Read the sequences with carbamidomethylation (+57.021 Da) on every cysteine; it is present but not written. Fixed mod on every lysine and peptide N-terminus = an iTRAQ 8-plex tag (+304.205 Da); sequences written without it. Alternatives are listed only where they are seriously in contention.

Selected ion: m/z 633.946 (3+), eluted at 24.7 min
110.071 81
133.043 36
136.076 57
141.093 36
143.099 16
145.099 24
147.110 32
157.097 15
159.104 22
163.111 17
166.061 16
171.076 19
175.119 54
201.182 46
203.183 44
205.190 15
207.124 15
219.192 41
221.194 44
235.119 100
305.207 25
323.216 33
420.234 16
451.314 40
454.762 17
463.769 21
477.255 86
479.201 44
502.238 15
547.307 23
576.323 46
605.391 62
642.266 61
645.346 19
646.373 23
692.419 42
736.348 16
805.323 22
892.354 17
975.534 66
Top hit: GDVCTGNSYYGCSR (99%)
Molecular formula: C70[13C]7H118N23[15N]O28S2 | Theoretical neutral mass: 1898.8194 Da | Explained intensity: 31% | Observed mass: 1898.816 Da | Order not fixed by the main ion series: G1-D2, T5-N7, G11-S13
Fragment assignments:
ion	m/z
y1	175.119
y4	479.201
y5	642.266
y6	805.323
y7	892.354
b2	477.255
b3	576.323
b4	736.348
imm C(cam)	133.043
imm Y	136.076

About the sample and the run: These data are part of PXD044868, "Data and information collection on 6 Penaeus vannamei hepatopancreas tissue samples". Material from Penaeus vannamei was analysed. Experimental condition: material: hepatopancreas; treatment: white spot syndrome virus infection; time: 12 h post infection. The sample was digested using trypsin. Instrument used: Q Exactive HF.